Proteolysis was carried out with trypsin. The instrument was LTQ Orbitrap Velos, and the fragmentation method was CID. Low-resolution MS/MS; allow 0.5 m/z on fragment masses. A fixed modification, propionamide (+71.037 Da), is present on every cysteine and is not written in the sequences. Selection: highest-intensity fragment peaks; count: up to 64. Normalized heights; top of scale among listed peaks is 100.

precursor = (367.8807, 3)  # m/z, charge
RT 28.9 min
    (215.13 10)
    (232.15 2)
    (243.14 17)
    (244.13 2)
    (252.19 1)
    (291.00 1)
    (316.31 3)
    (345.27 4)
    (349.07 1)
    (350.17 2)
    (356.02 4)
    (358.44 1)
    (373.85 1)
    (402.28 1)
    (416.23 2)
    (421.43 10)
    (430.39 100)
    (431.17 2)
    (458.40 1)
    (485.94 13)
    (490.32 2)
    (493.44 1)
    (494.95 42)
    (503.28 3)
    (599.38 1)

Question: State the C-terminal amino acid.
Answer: Arginine (R).

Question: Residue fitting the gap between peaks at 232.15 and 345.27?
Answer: Here the gap is 113.12, a match for leucine or isoleucine (L/I) with its residue mass of 113.08.

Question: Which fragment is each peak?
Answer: 430.39 is y8++, 494.95 is y9++, 243.14 is b2+, 485.94 is y9-H2O++, 215.13 is a2+ or y2-NH3+, 421.43 is y8-H2O++, 345.27 is y3+, 316.31 is y6++, 503.28 is y5+, 232.15 is y2+, 599.38 is b5+

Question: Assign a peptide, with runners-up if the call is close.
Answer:
1. IEIDKSAIGR (confidence 0.99)